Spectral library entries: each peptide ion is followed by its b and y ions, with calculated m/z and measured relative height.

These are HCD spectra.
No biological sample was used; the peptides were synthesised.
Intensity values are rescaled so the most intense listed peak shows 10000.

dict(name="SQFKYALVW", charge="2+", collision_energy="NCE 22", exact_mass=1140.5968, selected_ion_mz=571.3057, x=np.array([205.097, 216.098, 304.166, 363.166, 419.727, 469.261, 654.325, 725.362, 779.445, 838.446, 926.513, 937.514]), I=np.array([7500, 1500, 2000, 300, 700, 800, 200, 500, 400, 4399, 2100, 10000]), label=["y1", "b2", "y2", "b3", "b7²⁺", "b8²⁺", "b5", "b6", "y6", "b7", "y7", "b8"])

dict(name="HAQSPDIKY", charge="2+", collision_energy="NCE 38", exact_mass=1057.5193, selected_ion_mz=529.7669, x=np.array([182.081, 209.103, 310.176, 337.162, 423.260, 424.194, 461.237, 635.340, 636.274, 722.372, 749.358, 921.468]), I=np.array([10000, 5898, 4199, 1500, 900, 3101, 300, 700, 8301, 1000, 2100, 300]), label=["y1", "b2", "y2", "b3", "y3", "b4", "y8²⁺", "y5", "b6", "y6", "b7", "y8"])

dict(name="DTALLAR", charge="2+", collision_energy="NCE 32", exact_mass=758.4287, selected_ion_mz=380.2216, x=np.array([175.119, 217.082, 236.666, 246.156, 288.119, 359.240, 472.324, 543.361, 644.409]), I=np.array([4299, 2200, 200, 2700, 700, 7402, 7700, 10000, 100]), label=["y1", "b2", "y4²⁺", "y2", "b3", "y3", "y4", "y5", "y6"])

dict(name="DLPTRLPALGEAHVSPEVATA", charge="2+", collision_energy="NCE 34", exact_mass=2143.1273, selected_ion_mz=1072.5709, x=np.array([191.103, 229.118, 326.171, 582.325, 583.320, 587.304, 617.843, 674.336, 676.346, 686.373, 696.404, 735.907, 779.423, 827.949, 864.494, 892.471, 910.463, 942.005, 958.515, 977.523, 1015.057, 1028.047, 1034.599, 1163.642, 1234.679, 1371.738, 1470.806, 1557.838]), I=np.array([400, 600, 3301, 700, 1600, 3101, 700, 1000, 400, 10000, 1200, 5000, 8999, 1400, 1000, 5498, 500, 3000, 700, 3301, 1100, 700, 600, 2800, 6099, 1300, 1100, 500]), label=["y2", "b2", "b3", "b11²⁺", "b5", "y6", "b12²⁺", "y7", "y14²⁺", "b13²⁺", "b6", "b14²⁺", "b15²⁺", "b16²⁺", "b8", "b17²⁺", "y9", "b18²⁺", "y19²⁺", "b19²⁺", "y20²⁺", "b20²⁺", "b10", "b11", "b12", "b13", "b14", "b15"])

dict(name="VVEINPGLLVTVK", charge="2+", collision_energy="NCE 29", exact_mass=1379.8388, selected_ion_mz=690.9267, x=np.array([147.113, 199.144, 328.187, 347.229, 413.773, 441.271, 446.297, 470.795, 555.314, 559.381, 729.487, 826.540, 940.583, 1053.667, 1182.709]), I=np.array([1899, 5898, 5601, 1300, 1100, 1000, 1300, 400, 300, 700, 800, 10000, 4700, 2000, 4099]), label=["y1", "b2", "b3", "y3", "y8²⁺", "b4", "y4", "y9²⁺", "b5", "y5", "y7", "y8", "y9", "y10", "y11"])

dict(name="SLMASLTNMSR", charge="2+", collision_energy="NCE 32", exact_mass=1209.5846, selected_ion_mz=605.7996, x=np.array([175.119, 201.123, 262.151, 332.164, 393.191, 403.201, 507.234, 603.317, 608.282, 721.366, 808.398, 879.435, 1010.476]), I=np.array([800, 6802, 600, 2200, 400, 500, 1400, 200, 4900, 3101, 9600, 10000, 6499]), label=["y1", "b2", "y2", "b3", "y3", "b4", "y4", "b6", "y5", "y6", "y7", "y8", "y9"])

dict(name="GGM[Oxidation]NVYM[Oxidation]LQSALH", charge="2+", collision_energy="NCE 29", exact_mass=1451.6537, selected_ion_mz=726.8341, x=np.array([156.077, 262.086, 269.161, 340.198, 376.129, 427.230, 475.197, 489.739, 555.289, 668.373, 815.408, 978.471, 1077.540, 1191.583]), I=np.array([3701, 3799, 1700, 1100, 2300, 3201, 3501, 600, 1300, 2500, 3201, 10000, 1500, 1500]), label=["y1", "b3", "y2", "y3", "b4", "y4", "b5", "y8²⁺", "y5", "y6", "y7", "y8", "y9", "y10"])

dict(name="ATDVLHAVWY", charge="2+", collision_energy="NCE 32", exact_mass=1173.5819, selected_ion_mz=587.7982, x=np.array([173.092, 182.081, 288.119, 368.160, 387.187, 497.261, 500.271, 637.330, 675.325, 708.367, 788.409, 807.436, 887.477, 993.515, 1002.504, 1103.552]), I=np.array([2100, 8901, 1400, 3000, 900, 200, 600, 3999, 700, 9502, 500, 10000, 200, 1500, 1000, 200]), label=["b2", "y1", "b3", "y2", "b4", "b9²⁺", "b5", "b6", "y5", "b7", "y6", "b8", "y7", "b9", "y8", "y9"])

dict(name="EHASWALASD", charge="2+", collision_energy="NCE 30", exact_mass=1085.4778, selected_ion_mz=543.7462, x=np.array([134.045, 221.077, 267.109, 292.114, 338.146, 341.651, 398.193, 405.198, 425.178, 433.711, 477.227, 611.257, 682.294, 795.378, 866.416, 953.448]), I=np.array([1899, 10000, 1200, 1500, 800, 400, 1100, 300, 500, 700, 300, 800, 6602, 5200, 2800, 200]), label=["y1", "y2", "b2", "y3", "b3", "b6²⁺", "b7²⁺", "y4", "b4", "b8²⁺", "b9²⁺", "b5", "b6", "b7", "b8", "b9"])

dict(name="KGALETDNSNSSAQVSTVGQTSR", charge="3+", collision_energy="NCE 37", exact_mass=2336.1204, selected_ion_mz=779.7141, x=np.array([175.119, 257.161, 262.151, 363.199, 370.245, 415.206, 458.722, 491.257, 499.287, 515.744, 548.279, 559.260, 600.335, 638.294, 647.347, 715.362, 748.395, 751.858, 829.405, 835.427, 916.437, 934.495, 1030.480, 1062.554, 1117.512, 1133.591, 1204.544, 1220.623, 1275.581, 1307.655, 1403.640]), I=np.array([900, 300, 600, 800, 900, 100, 500, 700, 1200, 300, 5400, 1100, 600, 200, 2400, 1100, 2700, 200, 1300, 10000, 1400, 3799, 900, 1600, 500, 600, 400, 200, 800, 100, 300]), label=["y1", "b3", "y2", "y3", "b4", "b8²⁺", "b9²⁺", "y4", "b5", "b10²⁺", "y5", "b11²⁺", "b6", "b13²⁺", "y6", "b7", "y7", "b15²⁺", "b8", "y8", "b9", "y9", "b10", "y10", "b11", "y11", "b12", "y12", "b13", "y13", "b14"])

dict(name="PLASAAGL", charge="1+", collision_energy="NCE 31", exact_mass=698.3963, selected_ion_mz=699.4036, x=np.array([189.123, 211.144, 260.160, 282.181, 369.213, 418.230, 440.250, 489.267, 511.287, 568.309]), I=np.array([1000, 7202, 2000, 10000, 8301, 800, 6899, 1200, 4800, 1000]), label=["y2", "b2", "y3", "b3", "b4", "y5", "b5", "y6", "b6", "b7"])

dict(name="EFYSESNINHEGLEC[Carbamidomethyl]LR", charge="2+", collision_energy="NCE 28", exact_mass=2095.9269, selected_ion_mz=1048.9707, x=np.array([175.119, 277.118, 288.203, 440.182, 448.234, 527.214, 577.276, 656.256, 677.830, 690.360, 721.346, 743.288, 747.382, 785.868, 829.384, 857.331, 876.424, 910.915, 970.415, 984.449, 1013.483, 1084.458, 1127.526, 1221.517, 1240.610, 1350.560, 1354.653, 1407.581, 1441.685, 1570.728, 1649.708, 1657.760]), I=np.array([1666, 2500, 833, 1250, 2500, 833, 2500, 417, 833, 833, 4167, 417, 7085, 1666, 5415, 833, 5415, 7085, 2084, 2500, 6665, 833, 10000, 1666, 2084, 2084, 2084, 417, 2500, 833, 417, 833]), label=["y1", "b2", "y2", "b3", "y3", "b4", "y4", "b5", "y11²⁺", "y5", "y12²⁺", "b6", "y6", "y13²⁺", "y14²⁺", "b7", "y7", "y15²⁺", "b8", "y16²⁺", "y8", "b9", "y9", "b10", "y10", "b11", "y11", "b12", "y12", "y13", "b14", "y14"])

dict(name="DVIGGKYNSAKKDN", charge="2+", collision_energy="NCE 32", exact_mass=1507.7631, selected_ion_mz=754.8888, x=np.array([133.061, 215.103, 248.088, 328.187, 376.183, 385.208, 442.230, 504.278, 534.278, 562.788, 567.301, 570.325, 575.315, 591.299, 631.349, 647.841, 662.347, 688.862, 697.375, 733.388, 776.390, 847.431, 939.453, 1005.500, 1067.548, 1124.569, 1133.595, 1181.591, 1261.690, 1294.675]), I=np.array([300, 10000, 800, 1899, 7798, 1000, 700, 2900, 1000, 1600, 200, 700, 1100, 7100, 5000, 9600, 1700, 7598, 2500, 1600, 2200, 900, 3899, 1200, 1100, 1400, 2100, 5801, 200, 1200]), label=["y1", "b2", "y2", "b3", "y3", "b4", "b5", "y4", "y9²⁺", "y10²⁺", "b11²⁺", "b6", "y5", "y11²⁺", "b12²⁺", "y12²⁺", "y6", "b13²⁺", "y13²⁺", "b7", "y7", "b8", "y8", "b10", "y9", "y10", "b11", "y11", "b12", "y12"])